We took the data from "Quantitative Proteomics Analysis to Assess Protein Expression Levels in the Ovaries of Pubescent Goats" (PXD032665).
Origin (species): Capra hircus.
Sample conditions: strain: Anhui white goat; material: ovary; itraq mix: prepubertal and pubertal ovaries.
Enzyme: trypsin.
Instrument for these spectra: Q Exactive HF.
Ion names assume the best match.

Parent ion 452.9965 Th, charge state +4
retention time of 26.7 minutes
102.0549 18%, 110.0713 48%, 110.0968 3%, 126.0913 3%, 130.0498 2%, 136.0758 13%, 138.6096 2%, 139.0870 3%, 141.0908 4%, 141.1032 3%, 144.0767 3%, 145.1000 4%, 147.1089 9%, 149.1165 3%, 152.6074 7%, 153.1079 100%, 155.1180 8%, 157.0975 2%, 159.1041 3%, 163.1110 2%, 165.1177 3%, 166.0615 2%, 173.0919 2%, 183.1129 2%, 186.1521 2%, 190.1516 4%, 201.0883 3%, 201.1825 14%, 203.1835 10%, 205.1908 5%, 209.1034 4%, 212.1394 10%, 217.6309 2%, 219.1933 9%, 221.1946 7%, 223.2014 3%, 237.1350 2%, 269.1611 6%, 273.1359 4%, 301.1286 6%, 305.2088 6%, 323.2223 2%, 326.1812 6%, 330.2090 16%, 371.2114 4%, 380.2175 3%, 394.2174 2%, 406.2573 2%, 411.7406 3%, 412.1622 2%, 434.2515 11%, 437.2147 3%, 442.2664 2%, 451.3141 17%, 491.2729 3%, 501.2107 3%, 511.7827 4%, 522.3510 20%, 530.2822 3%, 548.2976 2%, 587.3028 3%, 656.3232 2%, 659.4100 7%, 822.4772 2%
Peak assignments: 102.0549 = imm(E), 110.0713 = imm(H), 136.0758 = imm(Y), 305.2088 = tag ion, 330.2090 = y(3)²⁺, 406.2573 = a(1), 411.7406 = y(4)²⁺, 434.2515 = b(1), 451.3141 = y(1), 491.2729 = b(2), 511.7827 = y(6)²⁺, 522.3510 = y(2), 530.2822 = b(3)-H2O, 548.2976 = b(3), 587.3028 = b(4)-H2O, 656.3232 = b(5)-H2O, 659.4100 = y(3), 822.4772 = y(4)
Top hit: [iTRAQ8plex]-EGGGS[Dehydrated]LAEYHAK[iTRAQ8plex] (moderate, 80%)